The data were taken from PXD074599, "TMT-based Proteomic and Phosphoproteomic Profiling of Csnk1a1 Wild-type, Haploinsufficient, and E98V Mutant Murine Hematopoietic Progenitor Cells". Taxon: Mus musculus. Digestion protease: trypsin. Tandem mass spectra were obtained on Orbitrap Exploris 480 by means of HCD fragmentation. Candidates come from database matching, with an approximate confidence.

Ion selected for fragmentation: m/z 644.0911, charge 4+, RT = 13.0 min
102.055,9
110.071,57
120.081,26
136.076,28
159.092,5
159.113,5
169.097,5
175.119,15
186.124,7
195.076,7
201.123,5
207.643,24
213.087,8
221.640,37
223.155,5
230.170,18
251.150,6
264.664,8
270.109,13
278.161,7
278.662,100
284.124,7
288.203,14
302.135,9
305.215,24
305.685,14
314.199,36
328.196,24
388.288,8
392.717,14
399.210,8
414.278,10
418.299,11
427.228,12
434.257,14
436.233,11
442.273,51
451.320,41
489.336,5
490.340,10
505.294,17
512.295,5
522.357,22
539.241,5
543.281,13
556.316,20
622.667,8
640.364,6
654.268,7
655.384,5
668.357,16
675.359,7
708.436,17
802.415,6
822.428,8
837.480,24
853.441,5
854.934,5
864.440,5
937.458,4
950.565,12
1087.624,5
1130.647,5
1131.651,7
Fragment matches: 102.055 -> Imm-E | 110.071 -> Imm-H | 159.092 -> Imm-W | 221.640 -> b1^2+ | 223.155 -> internal-HI-CO | 251.150 -> internal-HI | 278.662 -> b2^2+ | 284.124 -> internal-SVD-H2O | 302.135 -> internal-SVD | 305.215 -> cleaved tag | 328.196 -> b3^2+ | 392.717 -> b4^2+ | 414.278 -> a1 | 427.228 -> b5-H2O^2+ | 436.233 -> b5^2+ | 442.273 -> b1 | 451.320 -> y1 | 522.357 -> y2 | 543.281 -> b7^2+ | 556.316 -> b2 | 655.384 -> b3 | 708.436 -> y3 | 802.415 -> y11^2+ | 837.480 -> y4 | 950.565 -> y5 | 1087.624 -> y6
Top hit: (+304.21)-HNVESVDLC(+57.02)GAHIEWAK(+304.21) (99%)
Chemical formula: C101[13C]14H179N27[15N]4O33S
Calculated monoisotopic mass: 2572.3353 Da
Matched intensity: 58%
From protein: Rho GTPase-activating protein 15 (Arhgap15, Q811M1)
Position in protein: 140-156